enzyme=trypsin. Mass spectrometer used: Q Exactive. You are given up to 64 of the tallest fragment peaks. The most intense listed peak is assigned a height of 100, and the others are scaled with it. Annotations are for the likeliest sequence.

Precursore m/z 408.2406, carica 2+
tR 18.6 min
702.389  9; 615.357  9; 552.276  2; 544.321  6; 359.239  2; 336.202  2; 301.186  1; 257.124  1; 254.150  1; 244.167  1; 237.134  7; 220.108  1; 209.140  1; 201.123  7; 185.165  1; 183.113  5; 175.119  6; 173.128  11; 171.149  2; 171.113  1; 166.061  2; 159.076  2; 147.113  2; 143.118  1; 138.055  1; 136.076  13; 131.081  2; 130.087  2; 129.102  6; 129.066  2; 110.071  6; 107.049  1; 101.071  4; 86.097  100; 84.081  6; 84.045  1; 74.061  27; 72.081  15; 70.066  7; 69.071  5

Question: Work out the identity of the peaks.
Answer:
y1 +R: 175.12
y3 +AI: 359.24
y5 +GQ: 544.32
y6 +A: 615.36
y7 +S: 702.39
b2 +IS: 201.12
b2-H2O: 183.11
b3-H2O: 254.15
a2: 173.13
a3: 244.17
internal-AG: 129.07
internal-SA-CO: 131.08
internal-SA: 159.08
internal-AGQ: 257.12
imm. Q-NH3: 84.05
imm. L/I: 86.10
imm. Q: 101.07

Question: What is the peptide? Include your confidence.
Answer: ISAGQAIR
Match probability: 99%
Close rivals: -

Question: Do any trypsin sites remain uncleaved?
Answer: No missed sites.

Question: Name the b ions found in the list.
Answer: b2.

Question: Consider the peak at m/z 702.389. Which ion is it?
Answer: m/z 702.389 represents y7, namely the last 7 residues (SAGQAIR), charge 1+.

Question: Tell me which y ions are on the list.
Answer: y1, y3, y5, y6 and y7.